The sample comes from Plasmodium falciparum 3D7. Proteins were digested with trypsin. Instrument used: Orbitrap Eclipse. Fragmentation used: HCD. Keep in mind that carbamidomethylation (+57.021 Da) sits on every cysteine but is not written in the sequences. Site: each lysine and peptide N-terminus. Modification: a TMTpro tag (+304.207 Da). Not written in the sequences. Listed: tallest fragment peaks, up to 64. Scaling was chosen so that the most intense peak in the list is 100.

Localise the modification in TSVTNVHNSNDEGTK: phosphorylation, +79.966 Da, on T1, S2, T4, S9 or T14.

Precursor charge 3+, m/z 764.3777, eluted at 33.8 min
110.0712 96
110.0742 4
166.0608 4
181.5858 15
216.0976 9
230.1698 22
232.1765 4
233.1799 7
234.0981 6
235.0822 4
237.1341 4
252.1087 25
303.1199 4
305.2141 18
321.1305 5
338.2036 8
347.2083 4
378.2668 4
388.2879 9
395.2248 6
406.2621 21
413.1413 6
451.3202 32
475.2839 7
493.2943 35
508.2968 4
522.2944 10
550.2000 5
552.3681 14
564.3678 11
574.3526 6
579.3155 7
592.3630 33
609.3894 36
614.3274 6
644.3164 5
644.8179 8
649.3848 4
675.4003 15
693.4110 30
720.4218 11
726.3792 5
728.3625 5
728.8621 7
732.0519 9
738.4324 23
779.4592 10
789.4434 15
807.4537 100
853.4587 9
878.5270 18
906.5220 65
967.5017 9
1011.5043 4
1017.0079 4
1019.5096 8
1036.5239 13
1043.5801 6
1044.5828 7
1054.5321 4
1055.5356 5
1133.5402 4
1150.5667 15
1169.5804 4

The fragment evidence, b4 at 693.4110, b5 at 807.4537 and b6 at 906.5220, agrees with S9 but not with T4. Checked against y2 at 552.3681, y3 at 609.3894 and y4 at 738.4324: S9 fits, no fit for T14. b2 at 493.2943, b5 at 807.4537 and b6 at 906.5220 can be matched with the modification on S9, but not with it on S2. Result: site S9, TSVTNVHNS(+79.97)NDEGTK.

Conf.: 99%
Peak assignments:
m/z 451.3202: y1
m/z 552.3681: y2
m/z 609.3894: y3
m/z 738.4324: y4
m/z 853.4587: y5
m/z 967.5017: y6
m/z 406.2621: b1
m/z 493.2943: b2
m/z 592.3630: b3
m/z 693.4110: b4
m/z 807.4537: b5
m/z 906.5220: b6
m/z 1043.5801: b7
m/z 522.2944: b7²⁺
m/z 579.3155: b8²⁺
m/z 720.4218: y4-H2O
m/z 1036.5239: y7-H3PO4
m/z 1150.5667: y8-H3PO4
m/z 644.3164: y9-H3PO4²⁺
m/z 475.2839: b2-H2O
m/z 574.3526: b3-H2O
m/z 675.4003: b4-H2O
m/z 789.4434: b5-H2O
m/z 728.3625: b11-H3PO4²⁺
m/z 378.2668: a1
m/z 564.3678: a3
m/z 779.4592: a5
m/z 878.5270: a6
m/z 216.0976: int(TN)
m/z 237.1341: int(VH)
m/z 252.1087: int(HN)
m/z 110.0712: imm H
m/z 305.2141: tag ion
m/z 728.8621: b11-H3PO4²⁺ M+1
m/z 1044.5828: b7 M+1